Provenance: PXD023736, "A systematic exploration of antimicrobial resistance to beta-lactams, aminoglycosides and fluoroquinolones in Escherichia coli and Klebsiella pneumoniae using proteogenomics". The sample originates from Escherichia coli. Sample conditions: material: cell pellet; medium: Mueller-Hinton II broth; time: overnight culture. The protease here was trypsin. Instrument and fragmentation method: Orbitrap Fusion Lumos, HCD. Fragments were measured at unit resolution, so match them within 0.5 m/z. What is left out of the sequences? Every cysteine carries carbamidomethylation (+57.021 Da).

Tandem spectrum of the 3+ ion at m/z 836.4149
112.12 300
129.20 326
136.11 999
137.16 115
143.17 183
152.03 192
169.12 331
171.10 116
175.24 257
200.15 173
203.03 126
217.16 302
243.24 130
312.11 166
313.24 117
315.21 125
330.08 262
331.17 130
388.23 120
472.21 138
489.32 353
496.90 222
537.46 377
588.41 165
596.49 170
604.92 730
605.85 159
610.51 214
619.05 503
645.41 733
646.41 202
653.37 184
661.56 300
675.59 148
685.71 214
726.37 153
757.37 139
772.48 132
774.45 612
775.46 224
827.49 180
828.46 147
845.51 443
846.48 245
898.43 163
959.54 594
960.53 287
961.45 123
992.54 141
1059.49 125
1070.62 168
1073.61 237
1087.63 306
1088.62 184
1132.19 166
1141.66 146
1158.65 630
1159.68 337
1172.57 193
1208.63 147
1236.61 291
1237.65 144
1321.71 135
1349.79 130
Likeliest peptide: LMKEDRDANYIAQNAEGVTVNR
Assignment confidence: confident, 99%
Mods: none
Molecular formula: C104H171N33O37S
Theoretical neutral mass: 2506.2234 Da
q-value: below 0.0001
Protein match: Formate dehydrogenase-O major subunit (fdoG, P32176)
Taxon: Escherichia coli
Observed mass: 2506.223 Da
Interpreted peaks: 136.11 imm Y, 175.24 y1, 217.16 a2, 388.23 y3, 489.32 y4, 537.46 b9++, 588.41 y5, 619.05 b10++, 645.41 y6, 646.41 y6 isotope, 675.59 b11++, 774.45 y7, 775.46 y7 isotope, 827.49 y8-H2O, 845.51 y8, 846.48 y8 isotope, 959.54 y9 or b8, 1070.62 y10-NH3, 1073.61 b9, 1087.63 y10, 1088.62 y10 isotope, 1132.19 y20++, 1141.66 y11-NH3, 1158.65 y11, 1159.68 y11 isotope, 1208.63 a10, 1236.61 b10, 1237.65 b10 isotope, 1349.79 b11